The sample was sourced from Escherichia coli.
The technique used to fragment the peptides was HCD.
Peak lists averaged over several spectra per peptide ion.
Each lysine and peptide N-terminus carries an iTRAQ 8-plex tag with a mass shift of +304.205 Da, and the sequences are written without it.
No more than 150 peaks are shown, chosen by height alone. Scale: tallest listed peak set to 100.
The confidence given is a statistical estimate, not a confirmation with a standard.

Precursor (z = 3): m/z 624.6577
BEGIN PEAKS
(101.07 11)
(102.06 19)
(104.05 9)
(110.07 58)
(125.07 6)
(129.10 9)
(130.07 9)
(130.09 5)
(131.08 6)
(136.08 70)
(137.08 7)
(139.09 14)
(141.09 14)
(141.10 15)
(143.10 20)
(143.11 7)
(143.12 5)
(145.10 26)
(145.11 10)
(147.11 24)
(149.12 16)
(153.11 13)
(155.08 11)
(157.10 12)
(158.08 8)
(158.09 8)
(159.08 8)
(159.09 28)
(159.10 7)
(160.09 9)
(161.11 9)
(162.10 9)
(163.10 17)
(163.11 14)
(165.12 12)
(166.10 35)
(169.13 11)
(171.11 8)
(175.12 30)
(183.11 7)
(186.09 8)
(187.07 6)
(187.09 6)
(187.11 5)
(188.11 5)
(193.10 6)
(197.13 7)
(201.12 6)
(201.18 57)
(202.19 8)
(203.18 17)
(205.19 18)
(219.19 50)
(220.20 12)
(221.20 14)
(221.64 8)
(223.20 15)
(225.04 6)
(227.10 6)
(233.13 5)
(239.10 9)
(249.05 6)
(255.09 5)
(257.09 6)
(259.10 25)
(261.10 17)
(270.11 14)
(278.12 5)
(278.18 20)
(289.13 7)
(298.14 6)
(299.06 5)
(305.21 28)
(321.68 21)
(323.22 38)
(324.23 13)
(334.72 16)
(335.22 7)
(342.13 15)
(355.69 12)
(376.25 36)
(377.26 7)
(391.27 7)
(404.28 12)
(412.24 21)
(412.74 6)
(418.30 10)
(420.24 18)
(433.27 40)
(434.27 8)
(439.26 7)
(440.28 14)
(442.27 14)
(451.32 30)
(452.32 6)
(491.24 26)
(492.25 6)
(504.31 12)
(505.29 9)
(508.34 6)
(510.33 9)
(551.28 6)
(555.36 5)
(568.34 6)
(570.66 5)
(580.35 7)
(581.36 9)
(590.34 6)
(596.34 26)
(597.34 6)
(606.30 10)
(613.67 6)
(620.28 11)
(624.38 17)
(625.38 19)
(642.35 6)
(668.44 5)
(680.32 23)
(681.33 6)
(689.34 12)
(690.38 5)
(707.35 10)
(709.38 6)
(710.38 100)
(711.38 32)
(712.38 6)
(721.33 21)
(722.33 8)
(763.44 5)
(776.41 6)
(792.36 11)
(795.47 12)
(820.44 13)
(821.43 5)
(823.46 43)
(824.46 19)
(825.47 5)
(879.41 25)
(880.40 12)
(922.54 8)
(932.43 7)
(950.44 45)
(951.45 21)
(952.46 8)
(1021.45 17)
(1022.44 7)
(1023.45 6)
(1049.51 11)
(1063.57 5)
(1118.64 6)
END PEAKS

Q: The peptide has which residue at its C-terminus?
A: R, arginine.

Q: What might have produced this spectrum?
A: AGYNLVASATEGQMR
Probability correct: 99%
Also possible: none

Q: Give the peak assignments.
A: 710.38 [b4], 136.08 [Imm-Y], 950.44 [y9], 823.46 [b5], 433.27 [b2], 376.25 [b1], 711.38 [b4 isotope], 175.12 [y1], 305.21 [tag ion], 491.24 [y4], 596.34 [b3], 879.41 [y8], 951.45 [y9 isotope], 721.33 [y6], 102.06 [Imm-E], 824.46 [b5 isotope], 880.40 [y8 isotope], 795.47 [a5], 792.36 [y7], 101.07 [Imm-Q], 620.28 [y5], 1049.51 [y10], 104.05 [Imm-M], 722.33 [y6 isotope], 952.46 [y9 2nd isotope], 922.54 [b6], 434.27 [b2 isotope], 158.09 [y1-NH3], 932.43 [y9-H2O], 137.08 [Imm-Y isotope], 289.13 [y2-NH3], 377.26 [b1 isotope], 597.34 [b3 isotope], 568.34 [a3], 492.25 [y4 isotope], 712.38 [b4 2nd isotope], 825.47 [b5 2nd isotope], 1063.57 [b8-NH3]

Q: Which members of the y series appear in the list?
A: y1, y4, y5, y6, y7, y8, y9 and y10.

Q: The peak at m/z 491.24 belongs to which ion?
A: The signal at m/z 491.24 corresponds to y4, namely the last 4 residues (GQMR), charge 1+.